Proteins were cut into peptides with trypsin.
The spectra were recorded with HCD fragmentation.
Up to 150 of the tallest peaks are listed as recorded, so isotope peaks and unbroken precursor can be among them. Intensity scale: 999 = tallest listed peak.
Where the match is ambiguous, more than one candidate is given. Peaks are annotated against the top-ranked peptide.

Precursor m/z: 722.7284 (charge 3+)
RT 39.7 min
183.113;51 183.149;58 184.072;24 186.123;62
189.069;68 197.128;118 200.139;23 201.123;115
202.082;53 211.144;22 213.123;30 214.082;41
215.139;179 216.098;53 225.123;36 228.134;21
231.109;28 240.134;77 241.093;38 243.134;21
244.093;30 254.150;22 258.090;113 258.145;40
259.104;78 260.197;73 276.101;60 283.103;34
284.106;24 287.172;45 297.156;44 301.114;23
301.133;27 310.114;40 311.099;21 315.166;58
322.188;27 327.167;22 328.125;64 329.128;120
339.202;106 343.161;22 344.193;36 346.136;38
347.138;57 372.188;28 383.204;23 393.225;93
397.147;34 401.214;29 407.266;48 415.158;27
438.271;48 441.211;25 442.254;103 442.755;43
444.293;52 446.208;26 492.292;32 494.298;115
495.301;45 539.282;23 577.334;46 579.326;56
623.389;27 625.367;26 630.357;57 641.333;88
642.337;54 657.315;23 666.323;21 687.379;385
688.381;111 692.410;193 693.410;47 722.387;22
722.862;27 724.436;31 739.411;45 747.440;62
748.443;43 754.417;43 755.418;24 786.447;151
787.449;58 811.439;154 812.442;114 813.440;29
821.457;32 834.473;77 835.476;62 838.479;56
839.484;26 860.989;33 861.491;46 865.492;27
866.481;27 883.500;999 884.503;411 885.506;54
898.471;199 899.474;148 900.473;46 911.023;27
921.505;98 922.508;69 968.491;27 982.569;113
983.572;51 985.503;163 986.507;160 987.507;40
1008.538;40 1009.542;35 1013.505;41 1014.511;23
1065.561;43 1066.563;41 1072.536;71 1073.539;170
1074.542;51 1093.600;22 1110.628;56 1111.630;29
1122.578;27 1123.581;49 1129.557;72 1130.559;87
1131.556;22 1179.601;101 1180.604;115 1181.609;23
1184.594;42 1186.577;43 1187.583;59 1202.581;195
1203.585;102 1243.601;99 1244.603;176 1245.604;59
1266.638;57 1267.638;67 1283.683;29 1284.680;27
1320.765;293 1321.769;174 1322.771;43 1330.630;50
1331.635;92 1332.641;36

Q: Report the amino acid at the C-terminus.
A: Arginine, i.e. R.

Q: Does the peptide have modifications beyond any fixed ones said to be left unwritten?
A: No reportable modification.

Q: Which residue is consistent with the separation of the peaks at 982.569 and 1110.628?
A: A gap of 128.059 fits glutamine (Q), residue mass 128.059.

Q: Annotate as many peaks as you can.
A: y4+ at 444.293, y5++ at 287.172, y6+ at 630.357, y7+ at 687.379, y7++ at 344.193, y8+ at 786.447, y9+ at 883.500, y9++ at 442.254, y10+ at 982.569, y11+ at 1110.628, y13+ at 1320.765, y17++ at 860.989, b2+ at 189.069, b3+ at 276.101, b4+ at 347.138, b5+ at 446.208, b13+ at 1283.683, y9-H2O+ at 865.492, y9-NH3+ at 866.481, y11-NH3+ at 1093.600, b3-H2O+ at 258.090, b4-H2O+ at 329.128, internal GGE at 244.093, internal PVG at 254.150, internal PIQ at 339.202, internal VGGE at 343.161, internal NTGK at 401.214, internal PIQV at 438.271, internal PVGGEV at 539.282, y9++ iso1 at 442.755, y7+ iso1 at 688.381, y8+ iso1 at 787.449, y17++ iso1 at 861.491, y9+ iso1 at 884.503, y9+ iso2 at 885.506, y10+ iso1 at 983.572, y11+ iso1 at 1111.630, b13+ iso1 at 1284.680, y13+ iso1 at 1321.769, y13+ iso2 at 1322.771

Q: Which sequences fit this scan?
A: GMSAVNTGKPIQVPVGGEVLGR
How sure: secure
Probable co-eluting peptide: LSGGGSSSGLM(+15.99)SFLK (2+, m/z 722.36): b2+ at 201.123, b3+ at 258.145, y2+ at 260.197, b4+ at 315.166, b5+ at 372.188, y3+ at 407.266, y4+ at 494.298, y5+ at 641.333, y6+ at 754.417, y7+ at 811.439, y8+ at 898.471, y9+ at 985.503, y10+ at 1072.536, y11+ at 1129.557, y12+ at 1186.577, y13+ at 1243.601, y14+ at 1330.630